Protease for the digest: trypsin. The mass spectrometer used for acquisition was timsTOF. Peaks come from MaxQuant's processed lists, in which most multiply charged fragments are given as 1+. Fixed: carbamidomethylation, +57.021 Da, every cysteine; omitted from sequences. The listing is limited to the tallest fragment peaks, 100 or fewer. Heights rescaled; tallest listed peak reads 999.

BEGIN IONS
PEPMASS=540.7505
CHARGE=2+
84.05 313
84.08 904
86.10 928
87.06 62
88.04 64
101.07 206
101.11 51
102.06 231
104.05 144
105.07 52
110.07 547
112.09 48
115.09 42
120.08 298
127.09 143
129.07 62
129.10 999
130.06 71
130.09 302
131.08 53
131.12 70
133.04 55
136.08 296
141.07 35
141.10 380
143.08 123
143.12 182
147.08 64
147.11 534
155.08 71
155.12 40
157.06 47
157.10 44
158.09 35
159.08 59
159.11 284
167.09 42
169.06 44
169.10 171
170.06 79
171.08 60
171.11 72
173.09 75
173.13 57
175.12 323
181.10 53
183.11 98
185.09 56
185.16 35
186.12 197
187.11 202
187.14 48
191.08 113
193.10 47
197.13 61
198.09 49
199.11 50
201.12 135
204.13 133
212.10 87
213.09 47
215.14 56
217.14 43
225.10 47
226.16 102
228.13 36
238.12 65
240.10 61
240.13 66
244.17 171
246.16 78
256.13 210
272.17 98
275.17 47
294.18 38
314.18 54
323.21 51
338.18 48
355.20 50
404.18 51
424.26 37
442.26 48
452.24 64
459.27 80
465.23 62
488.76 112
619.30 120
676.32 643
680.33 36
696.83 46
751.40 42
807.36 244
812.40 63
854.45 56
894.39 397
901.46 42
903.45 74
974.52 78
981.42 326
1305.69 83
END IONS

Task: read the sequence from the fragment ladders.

The precursor sits at m/z 540.7505 with charge 2+, so the neutral mass is 1079.486 Da.

y series (read from the C-terminus; start 19.018, water plus a proton):
y1 175.12: +156.10 = R
y2 246.16: +71.04 = A
y4 459.27: +213.11 = tentatively G + R, or N + V, order unknown
y5 619.30: +160.03 = C(+57.02)
y6 676.32: +57.02 = G
y7 807.36: +131.04 = M
y8 894.39: +87.03 = S
y9 981.42: +87.03 = S
Taking the last y ion from MH+ leaves 99.07 = V

What the steps support is VSSMGC[213.11 Da]AR; they leave the rest open.

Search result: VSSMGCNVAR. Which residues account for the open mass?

- NV: calculated 213.111, observed 213.11
Total: 1079.485 Da calculated, 1079.486 Da from the precursor.

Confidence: near certain
Peak labels: y6 676.32; y8 894.39; y9 981.42; y1 175.12; a2 159.11; y7 807.36; b3-H2O 256.13; b2 187.11; b2-H2O 169.10; immonium M 104.05; y5 619.30; y4 459.27; y2 246.16; immonium N 87.06; immonium C(cam) 133.04; y7^2 404.18; immonium R-NH3 112.09; y1-NH3 158.09